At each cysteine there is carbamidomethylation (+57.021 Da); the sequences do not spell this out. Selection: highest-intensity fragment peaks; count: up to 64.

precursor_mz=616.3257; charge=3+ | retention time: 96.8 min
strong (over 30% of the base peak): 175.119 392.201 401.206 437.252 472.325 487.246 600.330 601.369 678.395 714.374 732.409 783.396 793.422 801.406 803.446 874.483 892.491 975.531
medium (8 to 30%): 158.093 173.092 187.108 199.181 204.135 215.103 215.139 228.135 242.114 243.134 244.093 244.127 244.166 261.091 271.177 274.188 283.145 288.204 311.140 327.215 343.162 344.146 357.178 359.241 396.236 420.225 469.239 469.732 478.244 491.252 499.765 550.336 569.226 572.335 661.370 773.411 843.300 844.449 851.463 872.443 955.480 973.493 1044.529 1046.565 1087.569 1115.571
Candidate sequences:
#1 RAVCLNSATAAMELALR (0.99)
Elemental formula: C76H135N25O24S2
Theoretical neutral mass: 1845.9553 Da
Error: -0.0 ppm
Explained intensity: 69%
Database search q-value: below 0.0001
Source protein: DegT/DnrJ/EryC1/StrS aminotransferase family protein (HMPREF0397_1958, D5RFH3)
Residues: 57-73
Stretches of unproven order: R1-V3
Annotation: {"175.119": "y1", "288.204": "y2", "359.241": "y3", "472.325": "y4", "601.369": "y5", "732.409": "y6", "803.446": "y7", "874.483": "y8", "975.531": "y9", "1046.565": "y10", "327.215": "b3", "487.246": "b4", "244.127": "b4²⁺", "600.330": "b5", "714.374": "b6", "801.406": "b7", "401.206": "b7²⁺", "872.443": "b8", "973.493": "b9", "1044.529": "b10", "1115.571": "b11", "158.093": "y1-NH3", "271.177": "y2-NH3", "469.239": "b4-H2O", "783.396": "b7-H2O", "392.201": "b7-H2O²⁺", "955.480": "b9-H2O", "478.244": "b9-H2O²⁺", "572.335": "a5", "773.411": "a7", "844.449": "a8", "1087.569": "a11", "173.092": "int(AT)", "215.139": "int(EL-CO)", "228.135": "int(LN)", "243.134": "int(EL)", "261.091": "int(ME)"}

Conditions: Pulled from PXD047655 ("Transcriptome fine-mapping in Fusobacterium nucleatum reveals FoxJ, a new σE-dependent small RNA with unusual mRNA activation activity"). Organism of origin: Fusobacterium nucleatum subsp. nucleatum ATCC 23726. Sample details: strain: ATCC 23726; material: cells; genome: NZ_CP028109.1. The proteins had been digested by trypsin. Which instrument and fragmentation? Orbitrap Fusion and HCD.